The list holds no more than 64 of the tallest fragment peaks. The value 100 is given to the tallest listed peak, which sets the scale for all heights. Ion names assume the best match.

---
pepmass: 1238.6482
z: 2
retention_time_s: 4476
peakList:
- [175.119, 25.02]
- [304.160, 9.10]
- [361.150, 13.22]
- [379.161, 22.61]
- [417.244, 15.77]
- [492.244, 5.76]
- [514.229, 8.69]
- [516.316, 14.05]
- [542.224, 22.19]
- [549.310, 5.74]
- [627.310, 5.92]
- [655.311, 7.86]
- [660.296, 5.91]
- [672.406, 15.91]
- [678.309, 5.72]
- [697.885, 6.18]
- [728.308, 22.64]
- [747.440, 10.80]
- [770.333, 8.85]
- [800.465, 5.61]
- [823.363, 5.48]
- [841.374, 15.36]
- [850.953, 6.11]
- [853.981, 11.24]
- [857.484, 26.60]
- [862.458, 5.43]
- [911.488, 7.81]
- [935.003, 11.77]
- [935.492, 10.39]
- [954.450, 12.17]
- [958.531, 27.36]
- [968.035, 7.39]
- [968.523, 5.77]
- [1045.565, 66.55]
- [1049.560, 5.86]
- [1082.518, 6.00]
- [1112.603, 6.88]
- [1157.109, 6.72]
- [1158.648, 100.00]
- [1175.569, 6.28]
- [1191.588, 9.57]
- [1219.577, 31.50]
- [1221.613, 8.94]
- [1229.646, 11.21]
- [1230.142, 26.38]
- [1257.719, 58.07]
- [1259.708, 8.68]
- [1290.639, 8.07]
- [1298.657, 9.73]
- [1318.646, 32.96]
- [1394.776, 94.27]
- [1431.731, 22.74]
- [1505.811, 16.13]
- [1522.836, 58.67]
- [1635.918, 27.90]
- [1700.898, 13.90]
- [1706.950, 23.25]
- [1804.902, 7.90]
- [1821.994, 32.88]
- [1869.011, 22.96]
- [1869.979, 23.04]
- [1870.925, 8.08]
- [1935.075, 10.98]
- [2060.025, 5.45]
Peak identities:
1158.648 y11
1394.776 y13
1045.565 y10
1522.836 y14
1257.719 y12
1318.646 b11
1821.994 y17
1219.577 b10
1635.918 y15
958.531 y9
857.484 y8
1230.142 parent-NH3²⁺
175.119 y1
1706.950 y16
1431.731 b12
379.161 b3
542.224 b4
1505.811 y14-NH3
672.406 y6
417.244 y3
841.374 b7
516.316 y4
361.150 b3-H2O
954.450 b8
853.981 y16²⁺
1229.646 parent-H2O²⁺
1935.075 y18
304.160 y2
770.333 b6
514.229 a4
1804.902 b16
655.311 b5
911.488 y17²⁺
968.035 y18²⁺
1157.109 y21²⁺
697.885 y13²⁺
1082.518 b9
627.310 a5
1049.560 y19²⁺
492.244 internal-SQYI
800.465 y7
823.363 b7-H2O
2060.025 b19
Putative peptide: YSQYIDALQHVLSTGQGVVLER
Posterior probability: 0.99
Mods: none | Error: +2.4 ppm | Intensity explained: 81% | Source protein: NADH dehydrogenase [ubiquinone] 1 alpha subcomplex subunit 10, mitochondrial (ND-42, P91929) | Species: Drosophila melanogaster | Neutral mass: 2475.282 Da
Apparently also in the isolation window: GSITSVQAIYVPADDLTDPAPATTFAHLDATTVLSR (3+, m/z 1238.97): y7 747.440, y8 862.458, y10 1112.603, y16 1700.898

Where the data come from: Origin (species): Drosophila melanogaster. Recorded for this sample: material: flight muscle. Proteins were proteolysed with trypsin. How were the spectra acquired? On Q Exactive HF, using HCD.